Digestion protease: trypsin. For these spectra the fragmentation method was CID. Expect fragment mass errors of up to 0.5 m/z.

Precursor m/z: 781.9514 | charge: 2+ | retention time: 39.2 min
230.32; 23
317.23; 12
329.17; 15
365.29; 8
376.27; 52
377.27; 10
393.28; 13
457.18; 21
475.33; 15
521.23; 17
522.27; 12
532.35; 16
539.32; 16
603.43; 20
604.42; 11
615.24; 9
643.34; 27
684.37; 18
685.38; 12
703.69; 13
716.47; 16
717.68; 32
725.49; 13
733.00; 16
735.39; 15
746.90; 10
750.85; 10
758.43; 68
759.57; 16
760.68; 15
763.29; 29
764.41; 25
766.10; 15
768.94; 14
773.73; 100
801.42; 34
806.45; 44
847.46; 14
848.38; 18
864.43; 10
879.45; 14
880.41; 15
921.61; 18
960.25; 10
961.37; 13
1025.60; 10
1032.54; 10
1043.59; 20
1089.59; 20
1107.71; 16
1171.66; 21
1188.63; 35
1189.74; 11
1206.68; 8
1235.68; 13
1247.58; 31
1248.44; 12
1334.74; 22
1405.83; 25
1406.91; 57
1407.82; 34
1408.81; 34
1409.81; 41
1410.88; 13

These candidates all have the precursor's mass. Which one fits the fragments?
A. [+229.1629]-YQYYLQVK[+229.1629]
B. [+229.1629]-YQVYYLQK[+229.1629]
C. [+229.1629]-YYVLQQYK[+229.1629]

A
Ion types: b and y; matched: 11 for A, 4 for B and 4 for C.

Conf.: almost certain
Ions assigned: 365.29 [a1]; 376.27 [y1]; 377.27 [y1 iso1]; 393.28 [b1]; 475.33 [y2]; 521.23 [b2]; 603.43 [y3]; 684.37 [b3]; 716.47 [y4]; 847.46 [b4]; 879.45 [y5]; 1025.60 [y6-NH3]